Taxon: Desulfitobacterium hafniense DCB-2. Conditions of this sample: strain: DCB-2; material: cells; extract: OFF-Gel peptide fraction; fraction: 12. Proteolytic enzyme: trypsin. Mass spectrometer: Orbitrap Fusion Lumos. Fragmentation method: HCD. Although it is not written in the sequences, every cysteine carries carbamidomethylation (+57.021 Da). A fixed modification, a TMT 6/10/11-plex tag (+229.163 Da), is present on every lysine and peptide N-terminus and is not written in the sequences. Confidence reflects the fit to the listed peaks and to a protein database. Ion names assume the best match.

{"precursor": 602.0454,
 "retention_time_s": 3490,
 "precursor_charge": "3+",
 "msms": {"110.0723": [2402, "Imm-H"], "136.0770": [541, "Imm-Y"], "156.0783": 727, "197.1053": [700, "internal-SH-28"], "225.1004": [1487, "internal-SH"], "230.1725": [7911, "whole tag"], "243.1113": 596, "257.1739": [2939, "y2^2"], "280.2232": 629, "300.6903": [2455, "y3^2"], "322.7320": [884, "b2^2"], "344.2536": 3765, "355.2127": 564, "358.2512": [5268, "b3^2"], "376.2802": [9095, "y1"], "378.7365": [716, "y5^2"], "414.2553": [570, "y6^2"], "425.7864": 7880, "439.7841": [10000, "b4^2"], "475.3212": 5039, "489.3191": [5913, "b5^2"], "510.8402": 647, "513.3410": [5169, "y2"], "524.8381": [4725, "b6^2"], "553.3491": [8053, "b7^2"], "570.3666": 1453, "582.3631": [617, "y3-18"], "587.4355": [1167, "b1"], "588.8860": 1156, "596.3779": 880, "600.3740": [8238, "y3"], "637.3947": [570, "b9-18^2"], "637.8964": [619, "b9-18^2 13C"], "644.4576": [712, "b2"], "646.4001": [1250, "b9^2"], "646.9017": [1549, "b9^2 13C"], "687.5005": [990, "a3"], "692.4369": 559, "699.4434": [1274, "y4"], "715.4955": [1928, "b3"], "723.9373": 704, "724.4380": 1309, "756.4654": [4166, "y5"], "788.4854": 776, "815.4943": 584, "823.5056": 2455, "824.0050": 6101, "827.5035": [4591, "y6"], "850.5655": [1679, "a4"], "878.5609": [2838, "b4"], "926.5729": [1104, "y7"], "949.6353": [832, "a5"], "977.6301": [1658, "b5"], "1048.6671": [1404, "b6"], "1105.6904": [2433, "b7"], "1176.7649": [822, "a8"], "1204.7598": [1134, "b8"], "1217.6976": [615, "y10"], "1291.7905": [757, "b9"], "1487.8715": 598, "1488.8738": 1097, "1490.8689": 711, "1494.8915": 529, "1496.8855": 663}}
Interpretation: KGAYVAGVSHK (confidence 99%)
Mods: only the fixed ones
Precursor mass error: +9.3 ppm
Source protein: Transcriptional regulator, GntR family (Dhaf_0088, B8FY52)
Taxon: Desulfitobacterium hafniense